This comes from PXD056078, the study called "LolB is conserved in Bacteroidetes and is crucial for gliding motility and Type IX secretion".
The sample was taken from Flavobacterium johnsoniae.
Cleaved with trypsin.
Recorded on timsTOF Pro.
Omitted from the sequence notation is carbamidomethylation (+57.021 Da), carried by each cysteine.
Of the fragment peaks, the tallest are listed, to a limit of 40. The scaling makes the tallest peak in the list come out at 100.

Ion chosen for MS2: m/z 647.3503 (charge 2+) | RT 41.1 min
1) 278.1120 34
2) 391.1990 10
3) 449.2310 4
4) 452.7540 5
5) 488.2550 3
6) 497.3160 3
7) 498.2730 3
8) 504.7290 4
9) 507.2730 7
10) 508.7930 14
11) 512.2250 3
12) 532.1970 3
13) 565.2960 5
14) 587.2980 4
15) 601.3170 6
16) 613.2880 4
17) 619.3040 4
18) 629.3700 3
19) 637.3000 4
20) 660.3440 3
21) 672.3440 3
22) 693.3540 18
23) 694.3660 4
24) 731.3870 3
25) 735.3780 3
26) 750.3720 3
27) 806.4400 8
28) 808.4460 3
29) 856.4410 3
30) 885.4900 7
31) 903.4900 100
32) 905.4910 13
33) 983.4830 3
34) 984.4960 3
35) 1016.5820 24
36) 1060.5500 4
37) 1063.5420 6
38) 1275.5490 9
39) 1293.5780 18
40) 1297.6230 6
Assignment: YNLPIWTSATK [confident]
Formula: C61H92N14O17 | Calculated monoisotopic mass: 1292.6765 Da | Matched intensity: 62%
Fragment matches: b2 = 278.1120 | b3 = 391.1990 | b4 = 488.2550 | int(PIWT) = 498.2730 | y5 = 507.2730 | y9++ = 508.7930 | y6 = 693.3540 | y7 = 806.4400 | y8-H2O = 885.4900 | y8 = 903.4900 | y9 = 1016.5820